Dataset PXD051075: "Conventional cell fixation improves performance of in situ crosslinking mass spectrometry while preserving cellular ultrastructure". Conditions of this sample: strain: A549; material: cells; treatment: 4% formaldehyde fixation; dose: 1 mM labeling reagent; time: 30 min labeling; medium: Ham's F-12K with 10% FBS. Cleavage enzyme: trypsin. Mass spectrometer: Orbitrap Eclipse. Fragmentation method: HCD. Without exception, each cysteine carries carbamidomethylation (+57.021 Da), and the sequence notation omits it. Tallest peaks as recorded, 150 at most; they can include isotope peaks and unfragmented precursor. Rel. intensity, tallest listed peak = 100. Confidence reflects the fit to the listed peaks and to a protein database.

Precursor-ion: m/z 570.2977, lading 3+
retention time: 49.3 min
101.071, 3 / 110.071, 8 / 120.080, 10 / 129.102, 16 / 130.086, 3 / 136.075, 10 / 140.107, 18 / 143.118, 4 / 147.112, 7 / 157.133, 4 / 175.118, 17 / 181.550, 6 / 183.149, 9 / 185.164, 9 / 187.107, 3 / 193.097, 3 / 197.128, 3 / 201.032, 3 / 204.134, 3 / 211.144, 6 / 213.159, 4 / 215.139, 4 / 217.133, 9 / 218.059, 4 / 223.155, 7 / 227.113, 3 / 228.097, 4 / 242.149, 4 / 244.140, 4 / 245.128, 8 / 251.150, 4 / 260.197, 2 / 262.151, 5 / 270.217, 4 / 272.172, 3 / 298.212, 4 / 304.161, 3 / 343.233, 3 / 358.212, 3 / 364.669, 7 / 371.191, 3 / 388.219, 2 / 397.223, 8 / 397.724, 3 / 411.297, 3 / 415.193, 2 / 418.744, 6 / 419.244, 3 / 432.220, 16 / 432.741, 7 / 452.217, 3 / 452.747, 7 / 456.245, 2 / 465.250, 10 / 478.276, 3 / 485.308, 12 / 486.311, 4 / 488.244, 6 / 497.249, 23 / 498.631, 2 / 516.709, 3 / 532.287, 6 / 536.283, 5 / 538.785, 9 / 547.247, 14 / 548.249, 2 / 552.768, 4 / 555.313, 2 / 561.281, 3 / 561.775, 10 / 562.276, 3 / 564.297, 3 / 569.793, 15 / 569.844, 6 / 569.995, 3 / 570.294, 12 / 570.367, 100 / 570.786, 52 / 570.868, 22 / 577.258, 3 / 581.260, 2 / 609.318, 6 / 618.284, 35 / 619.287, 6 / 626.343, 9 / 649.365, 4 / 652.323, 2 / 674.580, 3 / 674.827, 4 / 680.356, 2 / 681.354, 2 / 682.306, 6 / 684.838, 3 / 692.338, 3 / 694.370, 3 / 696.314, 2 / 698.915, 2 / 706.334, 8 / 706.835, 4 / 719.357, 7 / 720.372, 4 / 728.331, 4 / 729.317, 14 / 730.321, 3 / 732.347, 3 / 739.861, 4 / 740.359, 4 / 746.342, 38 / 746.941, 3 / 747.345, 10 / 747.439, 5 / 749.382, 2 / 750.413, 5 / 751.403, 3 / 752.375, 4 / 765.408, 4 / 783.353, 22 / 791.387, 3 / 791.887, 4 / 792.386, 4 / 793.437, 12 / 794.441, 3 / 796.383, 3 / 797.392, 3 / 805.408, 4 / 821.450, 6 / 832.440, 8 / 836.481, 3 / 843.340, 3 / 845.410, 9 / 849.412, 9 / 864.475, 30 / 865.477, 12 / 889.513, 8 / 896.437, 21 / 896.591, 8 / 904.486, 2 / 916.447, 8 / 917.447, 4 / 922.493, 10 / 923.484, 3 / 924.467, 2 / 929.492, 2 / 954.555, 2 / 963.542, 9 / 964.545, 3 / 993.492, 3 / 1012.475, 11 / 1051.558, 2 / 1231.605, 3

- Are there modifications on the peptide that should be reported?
  Yes, it carries propionylation on K6.

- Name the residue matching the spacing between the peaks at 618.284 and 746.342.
  The observed gap, 128.058, agrees with the residue mass of glutamine (Q), 128.059.

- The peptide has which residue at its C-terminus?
  It is arginine (R).

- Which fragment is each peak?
  175.118 is y1, 304.161 is y2, 432.220 is y3, 547.247 is y4, 618.284 is y5, 746.342 is y6, 845.410 is y7, 916.447 is y8, 1231.605 is y10, 684.838 is y11^2+, 805.408 is y13^2+, 213.159 is b2, 478.276 is b4, 609.318 is b5, 793.437 is b6, 397.223 is b6^2+, 864.475 is b7, 432.741 is b7^2+, 963.542 is b8, 415.193 is y3-NH3, 728.331 is y6-H2O, 729.317 is y6-NH3, 364.669 is y6-H2O^2+, 739.861 is y12-H2O^2+, 388.219 is b6-H2O^2+, 185.164 is a2, 836.481 is a7, 564.297 is p-H2O^3+, 570.294 is p^3+, 101.071 is Imm-Q, 110.071 is Imm-H, 397.724 is b6^2+ isotope, 548.249 is y4 isotope, 619.287 is y5 isotope, 730.321 is y6-NH3 isotope, 740.359 is y12-H2O^2+ isotope, 747.345 is y6 isotope, 794.441 is b6 isotope, 865.477 is b7 isotope, 917.447 is y8 isotope, 964.545 is b8 isotope

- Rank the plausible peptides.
    VLQHMK[Propionyl]AVQADQER (90%)

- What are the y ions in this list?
  y1, y2, y3, y4, y5, y6, y7, y8, y10, y11 and y13.

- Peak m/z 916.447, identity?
  The peak at m/z 916.447 is assigned to y8, which represents the last 8 residues (AVQADQER), charge 1+.

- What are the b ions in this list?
  b2, b4, b5, b6, b7 and b8.

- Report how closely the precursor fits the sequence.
  The calculated m/z comes out at 570.2982, for an error of -0.8 ppm.